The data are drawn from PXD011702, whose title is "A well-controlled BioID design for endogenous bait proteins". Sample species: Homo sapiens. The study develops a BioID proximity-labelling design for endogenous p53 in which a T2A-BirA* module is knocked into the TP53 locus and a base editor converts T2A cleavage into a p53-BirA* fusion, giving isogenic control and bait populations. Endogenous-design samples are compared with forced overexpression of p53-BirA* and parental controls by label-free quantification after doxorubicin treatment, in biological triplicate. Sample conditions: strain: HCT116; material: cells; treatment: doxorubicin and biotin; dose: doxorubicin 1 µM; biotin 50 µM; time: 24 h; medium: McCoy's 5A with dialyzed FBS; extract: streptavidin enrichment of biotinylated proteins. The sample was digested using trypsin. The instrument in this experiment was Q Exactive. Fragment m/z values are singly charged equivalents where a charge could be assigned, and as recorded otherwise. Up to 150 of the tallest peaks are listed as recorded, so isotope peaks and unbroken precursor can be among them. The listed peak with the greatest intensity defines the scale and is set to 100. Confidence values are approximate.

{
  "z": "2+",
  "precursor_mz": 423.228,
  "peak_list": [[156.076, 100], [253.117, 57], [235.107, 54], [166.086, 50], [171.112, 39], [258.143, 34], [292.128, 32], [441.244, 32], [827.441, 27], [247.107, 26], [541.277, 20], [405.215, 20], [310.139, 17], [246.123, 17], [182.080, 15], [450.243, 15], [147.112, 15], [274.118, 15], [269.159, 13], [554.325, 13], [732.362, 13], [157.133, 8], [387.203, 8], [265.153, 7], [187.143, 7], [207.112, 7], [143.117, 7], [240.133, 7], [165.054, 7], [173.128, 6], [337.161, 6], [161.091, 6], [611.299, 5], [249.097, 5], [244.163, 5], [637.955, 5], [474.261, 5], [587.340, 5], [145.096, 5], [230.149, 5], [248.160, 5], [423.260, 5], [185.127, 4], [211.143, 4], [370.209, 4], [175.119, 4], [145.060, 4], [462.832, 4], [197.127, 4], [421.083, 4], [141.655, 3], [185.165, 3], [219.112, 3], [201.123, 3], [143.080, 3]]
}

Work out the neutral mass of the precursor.
Multiplying (m/z − 1.00728) by 2 gives a neutral mass of 844.441 Da.

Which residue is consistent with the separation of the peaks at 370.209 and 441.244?
The difference is 71.035, which corresponds to alanine (A), residue mass 71.037.

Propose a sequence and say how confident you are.
QYIATIH [99%]

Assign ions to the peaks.
156.076,y1
269.159,y2
274.118,b2-H2O
292.128,b2
370.209,y3
387.203,b3-H2O
405.215,b3
441.244,y4
554.325,y5